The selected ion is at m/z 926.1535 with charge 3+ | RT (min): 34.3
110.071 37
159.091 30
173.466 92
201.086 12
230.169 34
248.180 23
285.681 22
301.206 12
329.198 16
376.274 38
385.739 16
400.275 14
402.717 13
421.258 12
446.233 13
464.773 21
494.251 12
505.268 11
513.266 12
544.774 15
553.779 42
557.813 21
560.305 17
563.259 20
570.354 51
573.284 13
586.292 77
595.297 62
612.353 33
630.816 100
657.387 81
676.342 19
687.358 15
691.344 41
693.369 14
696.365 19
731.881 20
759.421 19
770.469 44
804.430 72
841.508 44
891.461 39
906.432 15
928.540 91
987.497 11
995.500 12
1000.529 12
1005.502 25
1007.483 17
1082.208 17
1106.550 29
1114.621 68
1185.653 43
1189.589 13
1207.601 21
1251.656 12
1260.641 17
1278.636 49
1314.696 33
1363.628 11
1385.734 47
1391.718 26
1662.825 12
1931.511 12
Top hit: [+229.1629]-AVC[+57.0215]MLSNTTAIAEAWSALSH[+57.0215]K[+229.1629]
Estimated probability: 0.90
Modified residues: a TMT 6/10/11-plex tag on the N-terminus, carbamidomethylation on C3, carbamidomethylation on H20 and a TMT 6/10/11-plex tag on K21
Molecular formula: C115[13C]8H200N30[15N]2O36S2
Share of listed intensity explained: 61%
Source protein: Tubulin alpha chain (CTHT_0015250, G0S1Y1)
Species: Chaetomium thermophilum
Stretches of unproven order: none
Identified fragments: 110.071 [Imm-H]; 159.091 [Imm-W]; 201.086 [int(AE)]; 230.169 [tag ion]; 285.681 [y2++]; 301.206 [b1]; 329.198 [y3++]; 376.274 [y1]; 385.739 [y4++]; 400.275 [b2]; 421.258 [y5++]; 464.773 [y6++]; 557.813 [y7++]; 560.305 [b3]; 570.354 [y2]; 657.387 [y3]; 691.344 [b4]; 693.369 [y10++]; 770.469 [y4]; 804.430 [b5]; 841.508 [y5]; 891.461 [b6]; 928.540 [y6]; 987.497 [b7-H2O]; 1005.502 [b7]; 1106.550 [b8]; 1114.621 [y7]; 1185.653 [y8]; 1189.589 [b9-H2O]; 1207.601 [b9]; 1278.636 [b10]; 1314.696 [y9]; 1385.734 [y10]; 1391.718 [b11]; 1662.825 [b14]

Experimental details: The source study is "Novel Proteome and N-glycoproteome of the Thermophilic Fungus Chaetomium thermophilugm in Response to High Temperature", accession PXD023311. Sampled organism(s): Thermochaetoides thermophila. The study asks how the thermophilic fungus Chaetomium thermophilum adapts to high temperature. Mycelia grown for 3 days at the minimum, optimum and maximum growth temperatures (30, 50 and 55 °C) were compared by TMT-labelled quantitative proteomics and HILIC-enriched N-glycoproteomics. Sample conditions: strain: CGMCC 3.17990; material: mycelium; medium: CCM medium; time: 3 days growth; temperature: 30, 50 and 55 °C mixed in one TMT set; fraction: 10. Proteins were proteolysed with trypsin. Instrument: Q Exactive Plus, HCD.